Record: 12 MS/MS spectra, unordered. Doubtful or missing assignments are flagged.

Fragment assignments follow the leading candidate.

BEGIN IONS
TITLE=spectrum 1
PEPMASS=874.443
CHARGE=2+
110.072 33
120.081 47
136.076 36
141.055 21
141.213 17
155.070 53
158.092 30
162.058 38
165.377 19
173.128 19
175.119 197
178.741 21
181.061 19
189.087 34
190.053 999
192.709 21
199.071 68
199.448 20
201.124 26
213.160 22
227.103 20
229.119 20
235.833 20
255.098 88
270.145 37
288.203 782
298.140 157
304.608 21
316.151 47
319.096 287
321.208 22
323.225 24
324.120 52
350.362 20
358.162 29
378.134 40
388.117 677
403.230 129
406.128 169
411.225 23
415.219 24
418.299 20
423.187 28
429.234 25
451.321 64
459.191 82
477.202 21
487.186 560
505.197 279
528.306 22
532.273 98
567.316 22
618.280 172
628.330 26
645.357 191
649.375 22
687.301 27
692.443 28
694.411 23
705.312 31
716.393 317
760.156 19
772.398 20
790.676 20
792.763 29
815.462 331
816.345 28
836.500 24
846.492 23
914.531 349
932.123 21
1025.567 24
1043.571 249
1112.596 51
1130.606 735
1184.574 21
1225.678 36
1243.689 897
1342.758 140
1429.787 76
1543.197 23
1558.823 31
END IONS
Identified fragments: y1-NH3 at 158.092 | a1 at 162.058 | int(LS-CO) at 173.128 | y1 at 175.119 | b1 at 190.053 | int(LS) at 201.124 | int(VL) at 213.160 | int(EV) at 229.119 | b2-CH4SO at 255.098 | y2 at 288.203 | int(ESV-H2O) at 298.140 | int(ESV) at 316.151 | b2 at 319.096 | int(LED) at 358.162 | a3 at 378.134 | b3-H2O at 388.117 | y3 at 403.230 | b3 at 406.128 | int(SEVV) at 415.219 | int(ESVL) at 429.234 | a4 at 477.202 | b4-H2O at 487.186 | b4 at 505.197 | y4 at 532.273 | b5 at 618.280 | y5-NH3 at 628.330 | y5 at 645.357 | b6-H2O at 687.301 | b6 at 705.312 | y6 at 716.393 | y7 at 815.462 | b7-H2O at 816.345 | y8 at 914.531 | y9-H2O at 1025.567 | y9 at 1043.571 | y10-H2O at 1112.596 | y10 at 1130.606 | y11-H2O at 1225.678 | y11 at 1243.689 | y12 at 1342.758 | y13 at 1429.787 | y14 at 1558.823
Top hit: (ac)-M(ox)ESVLSEVVALEDLR, 0.99
PTMs: acetylation on the N-terminus and oxidation on M1
Species: Python bivittatus

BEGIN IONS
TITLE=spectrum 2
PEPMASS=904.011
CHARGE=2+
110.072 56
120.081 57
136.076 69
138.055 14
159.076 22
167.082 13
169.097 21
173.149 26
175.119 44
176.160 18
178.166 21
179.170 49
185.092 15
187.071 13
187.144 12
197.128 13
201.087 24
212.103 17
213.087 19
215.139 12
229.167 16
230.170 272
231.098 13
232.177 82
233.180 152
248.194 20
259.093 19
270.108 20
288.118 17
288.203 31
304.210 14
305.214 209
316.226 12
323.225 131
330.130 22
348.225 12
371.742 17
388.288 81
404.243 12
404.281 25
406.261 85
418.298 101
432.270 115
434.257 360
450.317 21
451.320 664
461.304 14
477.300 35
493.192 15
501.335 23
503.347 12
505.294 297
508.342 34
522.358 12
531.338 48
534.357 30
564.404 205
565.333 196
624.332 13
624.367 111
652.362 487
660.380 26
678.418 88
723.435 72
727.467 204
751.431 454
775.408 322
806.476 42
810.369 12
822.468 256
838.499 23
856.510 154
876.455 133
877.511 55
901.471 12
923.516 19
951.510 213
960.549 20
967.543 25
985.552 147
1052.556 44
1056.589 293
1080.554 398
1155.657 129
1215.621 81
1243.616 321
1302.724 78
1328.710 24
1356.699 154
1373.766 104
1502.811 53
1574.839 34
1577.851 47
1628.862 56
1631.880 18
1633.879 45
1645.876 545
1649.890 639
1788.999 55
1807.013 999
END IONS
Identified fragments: F immonium at 120.081 | Y immonium at 136.076 | int(AE) at 201.087 | int(EE-CO) at 231.098 | int(EE) at 259.093 | tag ion at 305.214 | int(AEE) at 330.130 | a1 at 406.261 | b1 at 434.257 | y1 at 451.320 | a2 at 477.300 | int(AEEY) at 493.192 | b2 at 505.294 | y2 at 564.404 | a3 at 624.367 | b3 at 652.362 | a4 at 723.435 | y3 at 727.467 | b4 at 751.431 | b5 at 822.468 | y4-H2O at 838.499 | y4 at 856.510 | a6 at 923.516 | b6 at 951.510 | y5-H2O at 967.543 | y5 at 985.552 | a7 at 1052.556 | y6 at 1056.589 | b7 at 1080.554 | y7 at 1155.657 | a8 at 1215.621 | b8 at 1243.616 | y8 at 1302.724 | a9 at 1328.710 | b9 at 1356.699 | y9 at 1373.766 | p at 1807.013
Top hit: (tmtpro)-EAFVAEEYIK(tmtpro), 0.99
PTMs: a TMTpro tag on the N-terminus and a TMTpro tag on K10
Species: Python bivittatus

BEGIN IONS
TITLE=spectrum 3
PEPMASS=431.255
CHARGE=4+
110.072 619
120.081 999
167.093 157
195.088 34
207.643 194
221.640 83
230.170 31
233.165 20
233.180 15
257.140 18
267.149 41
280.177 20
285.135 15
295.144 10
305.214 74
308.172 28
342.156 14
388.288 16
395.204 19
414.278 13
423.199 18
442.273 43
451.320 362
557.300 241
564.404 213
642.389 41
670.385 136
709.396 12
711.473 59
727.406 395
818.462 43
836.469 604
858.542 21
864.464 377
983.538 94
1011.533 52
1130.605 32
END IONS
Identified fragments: H immonium at 110.072 | F immonium at 120.081 | int(GH-CO) at 167.093 | int(GH) at 195.088 | b1++ at 221.640 | int(HF-CO) at 257.140 | int(FF-CO) at 267.149 | int(HF) at 285.135 | int(FF) at 295.144 | tag ion at 305.214 | int(LGH) at 308.172 | int(GHF) at 342.156 | a1 at 414.278 | int(DLGH) at 423.199 | b1 at 442.273 | y1 at 451.320 | b2 at 557.300 | y2 at 564.404 | a3 at 642.389 | b3 at 670.385 | b4-H2O at 709.396 | y3 at 711.473 | b4 at 727.406 | a5 at 836.469 | y4 at 858.542 | b5 at 864.464 | a6 at 983.538 | b6 at 1011.533
Top hit: (tmtpro)-HDLGHFFLK(tmtpro), 0.99
PTMs: a TMTpro tag on the N-terminus and a TMTpro tag on K9
Species: Python bivittatus

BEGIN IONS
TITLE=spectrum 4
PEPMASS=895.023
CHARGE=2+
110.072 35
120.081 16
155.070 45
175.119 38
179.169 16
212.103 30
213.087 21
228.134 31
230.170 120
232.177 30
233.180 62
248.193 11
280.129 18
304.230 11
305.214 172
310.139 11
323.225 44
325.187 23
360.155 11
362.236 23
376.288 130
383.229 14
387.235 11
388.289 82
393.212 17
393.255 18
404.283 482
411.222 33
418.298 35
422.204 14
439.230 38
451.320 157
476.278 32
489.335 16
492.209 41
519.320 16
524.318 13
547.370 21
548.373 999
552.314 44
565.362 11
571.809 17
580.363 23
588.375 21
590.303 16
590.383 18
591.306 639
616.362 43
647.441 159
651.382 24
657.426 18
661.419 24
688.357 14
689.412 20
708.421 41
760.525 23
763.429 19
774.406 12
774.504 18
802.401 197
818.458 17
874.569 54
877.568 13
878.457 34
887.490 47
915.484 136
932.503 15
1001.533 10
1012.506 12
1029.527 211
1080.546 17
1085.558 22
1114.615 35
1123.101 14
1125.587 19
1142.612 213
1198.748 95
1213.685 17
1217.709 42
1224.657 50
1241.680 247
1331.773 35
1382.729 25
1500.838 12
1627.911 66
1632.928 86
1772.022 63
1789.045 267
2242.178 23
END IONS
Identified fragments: int(PN) at 212.103 | int(DP) at 213.087 | int(NI) at 228.134 | tag ion at 305.214 | int(PNI) at 325.187 | b1 at 362.236 | int(PNIN) at 439.230 | y1 at 451.320 | b2 at 476.278 | y2 at 548.373 | int(PNINI) at 552.314 | b3 at 591.306 | y3 at 647.441 | int(PNINIV) at 651.382 | b4 at 688.357 | y4 at 760.525 | a5 at 774.406 | b5 at 802.401 | y5 at 874.569 | a6 at 887.490 | b6 at 915.484 | a7 at 1001.533 | b7-NH3 at 1012.506 | b7 at 1029.527 | a8 at 1114.615 | b8-NH3 at 1125.587 | b8 at 1142.612 | y8 at 1198.748 | a9 at 1213.685 | b9-NH3 at 1224.657 | b9 at 1241.680 | p at 1789.045
Top hit: (tmtpro)-GNDPNINIVPK(tmtpro), 0.99
PTMs: a TMTpro tag on the N-terminus and a TMTpro tag on K11
Species: Python bivittatus

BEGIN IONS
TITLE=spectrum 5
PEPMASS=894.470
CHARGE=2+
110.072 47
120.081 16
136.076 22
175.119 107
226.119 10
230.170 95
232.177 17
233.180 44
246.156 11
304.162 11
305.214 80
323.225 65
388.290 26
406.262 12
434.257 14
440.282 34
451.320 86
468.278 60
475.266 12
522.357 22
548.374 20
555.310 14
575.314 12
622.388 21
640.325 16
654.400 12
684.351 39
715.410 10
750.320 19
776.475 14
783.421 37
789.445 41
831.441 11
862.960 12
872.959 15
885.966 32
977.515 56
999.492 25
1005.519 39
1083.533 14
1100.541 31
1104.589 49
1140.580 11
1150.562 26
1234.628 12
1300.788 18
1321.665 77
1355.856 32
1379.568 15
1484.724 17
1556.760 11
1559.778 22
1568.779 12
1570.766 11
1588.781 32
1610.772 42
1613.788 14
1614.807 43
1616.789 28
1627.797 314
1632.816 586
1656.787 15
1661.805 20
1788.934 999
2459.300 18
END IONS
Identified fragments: Y immonium at 136.076 | y1 at 175.119 | y2 at 304.162 | tag ion at 305.214 | a1 at 440.282 | b1 at 468.278 | b2 at 555.310 | y5 at 575.314 | b3 at 684.351 | b4 at 783.421 | y7 at 789.445 | b6 at 999.492 | y9 at 1005.519 | b7 at 1100.541 | y10 at 1104.589
Top hit: (tmtpro)-YSEVSETITGLER, 0.90
PTMs: a TMTpro tag on the N-terminus
Species: Python bivittatus

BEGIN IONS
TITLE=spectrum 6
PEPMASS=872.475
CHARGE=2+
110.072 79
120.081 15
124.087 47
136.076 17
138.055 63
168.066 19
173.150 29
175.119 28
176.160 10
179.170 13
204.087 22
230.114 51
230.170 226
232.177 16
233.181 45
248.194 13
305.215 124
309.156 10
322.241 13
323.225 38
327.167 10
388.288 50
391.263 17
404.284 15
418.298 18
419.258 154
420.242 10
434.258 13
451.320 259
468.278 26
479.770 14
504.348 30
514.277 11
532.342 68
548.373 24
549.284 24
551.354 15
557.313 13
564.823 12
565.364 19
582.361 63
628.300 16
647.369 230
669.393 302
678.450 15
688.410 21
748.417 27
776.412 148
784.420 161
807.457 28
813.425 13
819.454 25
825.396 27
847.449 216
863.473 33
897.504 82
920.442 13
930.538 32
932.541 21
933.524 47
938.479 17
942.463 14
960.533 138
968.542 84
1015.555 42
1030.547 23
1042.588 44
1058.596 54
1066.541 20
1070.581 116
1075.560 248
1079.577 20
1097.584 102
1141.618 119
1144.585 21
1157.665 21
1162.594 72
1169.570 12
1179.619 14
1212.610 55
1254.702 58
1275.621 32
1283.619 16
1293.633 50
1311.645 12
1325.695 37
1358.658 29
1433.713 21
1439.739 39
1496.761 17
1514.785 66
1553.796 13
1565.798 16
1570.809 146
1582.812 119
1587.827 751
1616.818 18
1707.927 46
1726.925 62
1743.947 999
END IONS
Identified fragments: tag ion at 305.215 | a1 at 391.263 | b1 at 419.258 | y1 at 451.320 | a2 at 504.348 | b2 at 532.342 | y2 at 582.361 | b3 at 647.369 | y3 at 669.393 | a4 at 748.417 | b4 at 776.412 | y4 at 784.420 | a5 at 819.454 | b5 at 847.449 | p-H2O++ at 863.473 | y5 at 897.504 | a6 at 932.541 | b6 at 960.533 | y6 at 968.542 | b7 at 1075.560 | y7-H2O at 1079.577 | y7 at 1097.584 | b8-H2O at 1144.585 | b8 at 1162.594 | y8 at 1212.610 | b9-H2O at 1275.621 | b9 at 1293.633 | y9 at 1325.695 | p at 1743.947
Top hit: (tmtpro)-NLDEAIDSMK(tmtpro), 0.99
PTMs: a TMTpro tag on the N-terminus and a TMTpro tag on K10
Species: Python bivittatus

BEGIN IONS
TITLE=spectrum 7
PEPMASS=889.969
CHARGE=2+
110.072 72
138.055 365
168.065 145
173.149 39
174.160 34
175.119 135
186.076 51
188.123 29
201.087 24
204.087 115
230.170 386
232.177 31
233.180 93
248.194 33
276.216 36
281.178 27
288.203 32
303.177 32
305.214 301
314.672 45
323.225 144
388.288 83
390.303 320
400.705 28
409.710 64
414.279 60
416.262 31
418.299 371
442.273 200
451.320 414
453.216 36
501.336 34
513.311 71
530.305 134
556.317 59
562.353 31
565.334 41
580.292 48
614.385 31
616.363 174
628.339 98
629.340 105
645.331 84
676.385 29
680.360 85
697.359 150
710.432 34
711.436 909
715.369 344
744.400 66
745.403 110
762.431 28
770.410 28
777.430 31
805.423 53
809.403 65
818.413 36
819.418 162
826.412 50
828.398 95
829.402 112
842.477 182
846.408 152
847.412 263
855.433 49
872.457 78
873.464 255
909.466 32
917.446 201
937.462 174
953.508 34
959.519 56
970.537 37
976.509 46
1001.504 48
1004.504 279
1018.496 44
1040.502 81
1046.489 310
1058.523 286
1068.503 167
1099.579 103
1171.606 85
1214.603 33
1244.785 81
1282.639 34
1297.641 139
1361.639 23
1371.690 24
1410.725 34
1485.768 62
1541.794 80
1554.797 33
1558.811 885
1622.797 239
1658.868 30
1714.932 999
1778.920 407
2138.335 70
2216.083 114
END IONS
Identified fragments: tag ion at 305.214 | a1 at 390.303 | b1 at 418.299 | y1 at 451.320 | b2-CH4SO at 501.336 | b2 at 565.334 | y2 at 614.385 | b3-CH4SO at 616.363 | b3 at 680.360 | y3 at 711.436 | b4-CH4SO at 745.403 | b4 at 809.403 | y4 at 842.477 | b5-CH4SO at 873.464 | a5 at 909.466 | b5 at 937.462 | y5-NH3 at 953.508 | y5 at 970.537 | b6-CH4SO at 1004.504 | a6 at 1040.502 | b6 at 1068.503 | y6 at 1099.579 | y7 at 1214.603 | y8-CH4SO at 1297.641 | y8 at 1361.639 | p at 1778.920
Top hit: (tmtpro)-IM(ox)DEQMPYK(tmtpro), 0.99
PTMs: a TMTpro tag on the N-terminus, oxidation on M2 and a TMTpro tag on K9
Species: Python bivittatus

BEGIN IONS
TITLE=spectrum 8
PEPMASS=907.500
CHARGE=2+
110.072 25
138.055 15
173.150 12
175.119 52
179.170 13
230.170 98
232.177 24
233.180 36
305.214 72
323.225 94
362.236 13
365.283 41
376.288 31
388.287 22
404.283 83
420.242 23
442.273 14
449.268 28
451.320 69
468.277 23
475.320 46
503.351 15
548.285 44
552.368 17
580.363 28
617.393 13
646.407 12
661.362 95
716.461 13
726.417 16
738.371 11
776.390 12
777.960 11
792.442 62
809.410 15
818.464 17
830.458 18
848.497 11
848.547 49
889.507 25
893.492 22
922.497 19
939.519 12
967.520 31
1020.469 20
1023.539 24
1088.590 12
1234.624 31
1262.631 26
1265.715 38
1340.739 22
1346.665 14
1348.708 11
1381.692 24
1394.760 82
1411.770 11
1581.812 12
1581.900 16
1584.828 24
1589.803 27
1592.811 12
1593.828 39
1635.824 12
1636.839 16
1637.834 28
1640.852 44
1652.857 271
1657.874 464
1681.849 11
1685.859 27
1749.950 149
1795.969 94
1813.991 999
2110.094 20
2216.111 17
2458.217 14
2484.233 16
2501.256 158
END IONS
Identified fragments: tag ion at 305.214 | b1 at 420.242 | y1 at 451.320 | y2 at 552.368 | b4 at 818.464 | b7 at 1262.631 | y7 at 1265.715 | b8-NH3 at 1346.665 | y8 at 1394.760 | p at 1813.991
Top hit: (tmtpro)-DEIREWETK(tmtpro), 0.90
PTMs: a TMTpro tag on the N-terminus and a TMTpro tag on K9
Species: Python bivittatus

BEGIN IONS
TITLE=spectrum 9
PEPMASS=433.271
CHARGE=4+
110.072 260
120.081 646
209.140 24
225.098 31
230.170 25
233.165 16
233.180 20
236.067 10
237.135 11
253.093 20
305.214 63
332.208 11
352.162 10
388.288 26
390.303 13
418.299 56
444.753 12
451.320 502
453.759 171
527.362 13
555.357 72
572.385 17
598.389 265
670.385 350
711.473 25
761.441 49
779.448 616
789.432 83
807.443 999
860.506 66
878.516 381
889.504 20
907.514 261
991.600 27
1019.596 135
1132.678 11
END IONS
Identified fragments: H immonium at 110.072 | F immonium at 120.081 | int(HV-CO) at 209.140 | int(HD-CO) at 225.098 | int(HV) at 237.135 | int(HD) at 253.093 | tag ion at 305.214 | int(DHV) at 352.162 | a1 at 390.303 | b1 at 418.299 | b5-H2O++ at 444.753 | y1 at 451.320 | b5++ at 453.759 | a2 at 527.362 | b2 at 555.357 | y2 at 598.389 | b3 at 670.385 | y3 at 711.473 | a4 at 779.448 | b4-H2O at 789.432 | b4 at 807.443 | a6 at 991.600 | b6 at 1019.596 | b7 at 1132.678
Top hit: (tmtpro)-LHDHVLLFK(tmtpro), 0.99
PTMs: a TMTpro tag on the N-terminus and a TMTpro tag on K9
Species: Python bivittatus

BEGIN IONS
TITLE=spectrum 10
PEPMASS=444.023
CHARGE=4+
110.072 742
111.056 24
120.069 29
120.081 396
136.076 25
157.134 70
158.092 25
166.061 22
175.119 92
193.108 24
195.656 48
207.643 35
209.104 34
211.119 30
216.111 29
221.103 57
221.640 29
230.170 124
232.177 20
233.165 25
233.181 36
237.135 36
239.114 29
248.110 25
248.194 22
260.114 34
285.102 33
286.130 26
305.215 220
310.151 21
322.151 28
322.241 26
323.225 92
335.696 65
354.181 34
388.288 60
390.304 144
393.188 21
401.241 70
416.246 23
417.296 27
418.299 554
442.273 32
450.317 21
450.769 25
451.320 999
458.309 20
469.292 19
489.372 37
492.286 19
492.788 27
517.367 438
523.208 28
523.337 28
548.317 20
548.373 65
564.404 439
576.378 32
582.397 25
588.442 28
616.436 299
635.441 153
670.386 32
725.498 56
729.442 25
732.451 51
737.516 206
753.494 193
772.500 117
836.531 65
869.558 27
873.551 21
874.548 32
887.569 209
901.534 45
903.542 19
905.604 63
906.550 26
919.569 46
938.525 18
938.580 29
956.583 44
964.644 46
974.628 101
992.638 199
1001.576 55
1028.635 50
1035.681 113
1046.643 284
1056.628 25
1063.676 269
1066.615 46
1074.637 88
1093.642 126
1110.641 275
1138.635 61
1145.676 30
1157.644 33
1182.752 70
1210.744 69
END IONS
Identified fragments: H immonium at 110.072 | int(HA) at 209.104 | int(TH-CO) at 211.119 | int(TH-H2O) at 221.103 | int(VH) at 237.135 | int(TH) at 239.114 | int(HM(ox)) at 285.102 | tag ion at 305.215 | int(THA) at 310.151 | a1 at 390.304 | b1 at 418.299 | b5++ at 450.769 | y1 at 451.320 | a2 at 489.372 | b6-H2O++ at 492.286 | b2 at 517.367 | int(HM(ox)TH) at 523.208 | y2 at 564.404 | a3 at 588.442 | b3 at 616.436 | y3 at 635.441 | a4 at 725.498 | b4 at 753.494 | y4 at 772.500 | b5-CH4SO at 836.531 | y5 at 873.551 | y6-CH4SO at 956.583 | b6 at 1001.576 | b7-CH4SO at 1074.637 | y7-CH4SO at 1093.642 | a7 at 1110.641 | b7 at 1138.635 | b8-CH4SO at 1145.676 | y7 at 1157.644
Top hit: (tmtpro)-IVVHM(ox)THALK(tmtpro), 0.99
PTMs: a TMTpro tag on the N-terminus, oxidation on M5 and a TMTpro tag on K10
Species: Python bivittatus

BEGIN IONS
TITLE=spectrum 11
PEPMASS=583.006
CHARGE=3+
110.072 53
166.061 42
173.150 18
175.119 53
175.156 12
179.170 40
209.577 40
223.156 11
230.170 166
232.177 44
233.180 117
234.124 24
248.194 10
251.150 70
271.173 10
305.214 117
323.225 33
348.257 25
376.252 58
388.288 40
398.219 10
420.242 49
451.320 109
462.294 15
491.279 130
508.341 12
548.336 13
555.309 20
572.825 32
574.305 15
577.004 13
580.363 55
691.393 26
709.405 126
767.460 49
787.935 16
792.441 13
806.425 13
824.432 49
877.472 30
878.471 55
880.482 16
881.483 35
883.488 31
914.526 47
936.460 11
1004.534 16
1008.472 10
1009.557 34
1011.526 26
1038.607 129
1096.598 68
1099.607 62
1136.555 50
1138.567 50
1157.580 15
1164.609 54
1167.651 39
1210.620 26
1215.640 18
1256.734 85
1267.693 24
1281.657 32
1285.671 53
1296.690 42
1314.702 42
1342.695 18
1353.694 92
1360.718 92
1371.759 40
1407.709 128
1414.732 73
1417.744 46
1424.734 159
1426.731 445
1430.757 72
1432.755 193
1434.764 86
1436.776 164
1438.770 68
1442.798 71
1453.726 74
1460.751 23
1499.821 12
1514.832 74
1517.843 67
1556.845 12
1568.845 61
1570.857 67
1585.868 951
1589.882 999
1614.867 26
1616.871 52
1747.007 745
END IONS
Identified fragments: tag ion at 305.214 | a1 at 348.257 | b1 at 376.252 | y1 at 451.320 | b3++ at 462.294 | b2 at 491.279 | p-H2O+++ at 577.004 | y2 at 580.363 | y3-H2O at 691.393 | y3 at 709.405 | y4-H2O at 806.425 | y4 at 824.432 | b4 at 1038.607 | b5 at 1167.651 | y5 at 1256.734 | b6 at 1296.690 | y6 at 1371.759 | p at 1747.007
Top hit: (tmtpro)-ADK(tmtpro)DEEK(tmtpro), 0.65; (tmtpro)-ADK(tmtpro)EDEK(tmtpro), 0.05; something unlisted, 0.30

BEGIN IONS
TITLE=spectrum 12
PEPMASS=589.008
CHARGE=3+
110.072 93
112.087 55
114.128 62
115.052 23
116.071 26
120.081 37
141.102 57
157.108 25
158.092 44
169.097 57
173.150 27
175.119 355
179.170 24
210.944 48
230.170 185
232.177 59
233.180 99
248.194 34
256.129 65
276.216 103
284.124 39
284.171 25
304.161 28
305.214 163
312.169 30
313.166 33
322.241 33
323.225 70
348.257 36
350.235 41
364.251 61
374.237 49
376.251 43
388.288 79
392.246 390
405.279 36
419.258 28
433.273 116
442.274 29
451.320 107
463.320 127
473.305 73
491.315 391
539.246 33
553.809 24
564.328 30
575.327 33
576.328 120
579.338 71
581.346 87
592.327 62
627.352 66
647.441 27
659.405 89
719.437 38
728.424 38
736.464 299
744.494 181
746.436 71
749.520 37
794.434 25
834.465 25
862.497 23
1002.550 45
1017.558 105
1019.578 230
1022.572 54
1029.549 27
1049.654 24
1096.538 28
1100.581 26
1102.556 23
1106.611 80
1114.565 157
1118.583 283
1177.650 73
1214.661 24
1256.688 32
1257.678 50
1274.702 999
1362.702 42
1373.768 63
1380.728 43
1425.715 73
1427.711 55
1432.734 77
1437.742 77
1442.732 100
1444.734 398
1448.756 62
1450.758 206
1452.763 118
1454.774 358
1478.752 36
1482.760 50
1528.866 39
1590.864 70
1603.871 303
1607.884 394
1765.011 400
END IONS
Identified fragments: R-NH3 immonium at 112.087 | y1-H2O at 157.108 | y1-NH3 at 158.092 | y1 at 175.119 | int(PAS) at 256.129 | int(PAD) at 284.124 | y2 at 304.161 | tag ion at 305.214 | a1 at 364.251 | b1 at 392.246 | a2 at 463.320 | b2-H2O at 473.305 | b2 at 491.315 | int(PASPAD) at 539.246 | y7++ at 553.809 | b4 at 659.405 | y3-NH3 at 719.437 | b5-H2O at 728.424 | y3 at 736.464 | b5 at 746.436 | y4-NH3 at 834.465 | y6-NH3 at 1002.550 | y6 at 1019.578 | b8 at 1029.549 | y7 at 1106.611 | y8 at 1177.650 | y9-H2O at 1256.688 | y9-NH3 at 1257.678 | y9 at 1274.702 | y10 at 1373.768 | p at 1765.011
Top hit: (tmtpro)-SVPASPADK(tmtpro)ER, 0.99
PTMs: a TMTpro tag on the N-terminus and a TMTpro tag on K9
Species: Python bivittatus

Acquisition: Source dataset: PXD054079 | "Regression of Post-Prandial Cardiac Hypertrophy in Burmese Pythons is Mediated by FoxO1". Material from Python bivittatus was analysed. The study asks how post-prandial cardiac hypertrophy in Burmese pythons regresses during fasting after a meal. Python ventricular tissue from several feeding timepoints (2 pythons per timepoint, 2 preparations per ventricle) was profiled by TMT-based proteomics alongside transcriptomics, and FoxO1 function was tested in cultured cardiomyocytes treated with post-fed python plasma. Proteolytic enzyme: trypsin. Recorded on Q Exactive HF-X. Peaks come from MaxQuant's processed lists, in which most multiply charged fragments are given as 1+.